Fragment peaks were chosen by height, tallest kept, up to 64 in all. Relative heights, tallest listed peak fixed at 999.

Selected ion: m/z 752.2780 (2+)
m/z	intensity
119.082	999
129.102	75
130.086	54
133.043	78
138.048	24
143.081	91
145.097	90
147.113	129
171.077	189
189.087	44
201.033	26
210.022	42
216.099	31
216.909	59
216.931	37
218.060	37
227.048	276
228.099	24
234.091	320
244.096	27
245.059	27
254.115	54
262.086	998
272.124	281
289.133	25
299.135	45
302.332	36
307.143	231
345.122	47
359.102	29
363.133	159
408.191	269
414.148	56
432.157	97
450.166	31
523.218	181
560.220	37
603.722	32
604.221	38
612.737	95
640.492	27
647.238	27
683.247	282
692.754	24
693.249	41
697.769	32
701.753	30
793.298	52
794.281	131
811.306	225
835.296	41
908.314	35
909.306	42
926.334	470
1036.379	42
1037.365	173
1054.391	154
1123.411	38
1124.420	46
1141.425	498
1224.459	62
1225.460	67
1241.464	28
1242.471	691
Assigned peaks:
147.113	y1
307.143	y2
408.191	y3
523.218	y4
683.247	y5
811.306	y6
926.334	y7
1054.391	y8
1141.425	y9
1242.471	y10
701.753	y11^2
262.086	b2
363.133	b3
450.166	b4
693.249	b6
129.102	y1-18
130.086	y1-17
289.133	y2-18
793.298	y6-18
794.281	y6-17
909.306	y7-17
1036.379	y8-18
1037.365	y8-17
1123.411	y9-18
1224.459	y10-18
612.737	y10-18^2
692.754	y11-18^2
345.122	b3-18
432.157	b4-18
234.091	a2
171.077	TS-18 internal
189.087	TS internal
216.099	SQ internal
133.043	Imm-C(cam)
1124.420	y9-18+i
1225.460	y10-18+i
Best match: TC[Carbamidomethyl]TSQDQC[Carbamidomethyl]DTC[Carbamidomethyl]K
Probability: 0.99
Alternatives: none close
PTMs: carbamidomethylation on C2, carbamidomethylation on C8 and carbamidomethylation on C11 | Chemical formula: C54H90N18O26S3 | Calculated monoisotopic mass: 1502.5436 Da | Precursor mass error: -1.4 ppm | Share of listed intensity explained: 71% | Bonds covered: 11 of 11 | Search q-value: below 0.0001 | Order taken from the database: none

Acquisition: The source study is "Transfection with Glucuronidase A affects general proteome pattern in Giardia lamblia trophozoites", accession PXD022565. The material is from Giardia duodenalis assemblage B. The sample: strain: WBC6; material: trophozoites; genotype: wild type (untransfected); medium: modified TYI-S-33. Protein cleavage by trypsin. Fragmentation was carried out by HCD, with Q Exactive HF as the instrument.